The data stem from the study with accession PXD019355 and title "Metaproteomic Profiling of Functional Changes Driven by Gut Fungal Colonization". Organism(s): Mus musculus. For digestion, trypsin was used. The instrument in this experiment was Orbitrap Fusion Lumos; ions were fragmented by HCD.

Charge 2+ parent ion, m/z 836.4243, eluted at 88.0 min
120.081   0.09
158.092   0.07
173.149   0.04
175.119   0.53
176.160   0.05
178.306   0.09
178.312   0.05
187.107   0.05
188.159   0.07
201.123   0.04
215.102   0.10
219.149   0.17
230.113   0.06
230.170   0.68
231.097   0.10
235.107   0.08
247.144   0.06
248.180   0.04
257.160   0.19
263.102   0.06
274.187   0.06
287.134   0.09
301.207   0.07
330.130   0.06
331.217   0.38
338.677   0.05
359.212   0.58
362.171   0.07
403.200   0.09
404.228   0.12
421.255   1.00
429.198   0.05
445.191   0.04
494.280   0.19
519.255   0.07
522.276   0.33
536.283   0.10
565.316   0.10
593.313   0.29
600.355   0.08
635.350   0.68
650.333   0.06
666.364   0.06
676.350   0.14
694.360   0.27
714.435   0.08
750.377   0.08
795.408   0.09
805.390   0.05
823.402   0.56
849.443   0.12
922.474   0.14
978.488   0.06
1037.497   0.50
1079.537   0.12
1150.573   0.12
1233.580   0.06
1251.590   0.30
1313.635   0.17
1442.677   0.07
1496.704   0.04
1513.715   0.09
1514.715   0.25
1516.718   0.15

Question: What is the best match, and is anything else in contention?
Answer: [+229.1629]-EYATEVDVDFVR
ID confidence: confident

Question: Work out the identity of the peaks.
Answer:
| m/z | ion |
|---|---|
| 120.081 | immonium F |
| 158.092 | y(1)-NH3 |
| 175.119 | y(1) |
| 187.107 | internal VD-CO |
| 215.102 | internal VD |
| 219.149 | internal FV-CO |
| 230.170 | cleaved tag |
| 231.097 | internal TE |
| 235.107 | internal YA |
| 247.144 | internal FV |
| 257.160 | y(2)-NH3 |
| 263.102 | internal DF |
| 274.187 | y(2) |
| 330.130 | internal DVD |
| 331.217 | a(1) |
| 359.212 | b(1) |
| 362.171 | internal VDF |
| 404.228 | y(3)-NH3 |
| 421.255 | y(3) |
| 429.198 | internal VDVD |
| 445.191 | internal TEVD |
| 494.280 | a(2) |
| 519.255 | y(4)-NH3 |
| 522.276 | b(2) |
| 536.283 | y(4) |
| 565.316 | a(3) |
| 593.313 | b(3) |
| 635.350 | y(5) |
| 666.364 | a(4) |
| 676.350 | b(4)-H2O |
| 694.360 | b(4) |
| 750.377 | y(6) |
| 795.408 | a(5) |
| 805.390 | b(5)-H2O |
| 823.402 | b(5) |
| 849.443 | y(7) |
| 922.474 | b(6) |
| 978.488 | y(8) |
| 1037.497 | b(7) |
| 1079.537 | y(9) |
| 1150.573 | y(10) |
| 1233.580 | b(9)-H2O |
| 1251.590 | b(9) |
| 1313.635 | y(11) |

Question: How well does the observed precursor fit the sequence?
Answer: The calculated value is m/z 836.4250, and the resulting error is -0.8 ppm.

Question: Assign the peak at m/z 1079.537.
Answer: The annotation at m/z 1079.537 is y(9), which stands for the last 9 residues (TEVDVDFVR), charge 1+.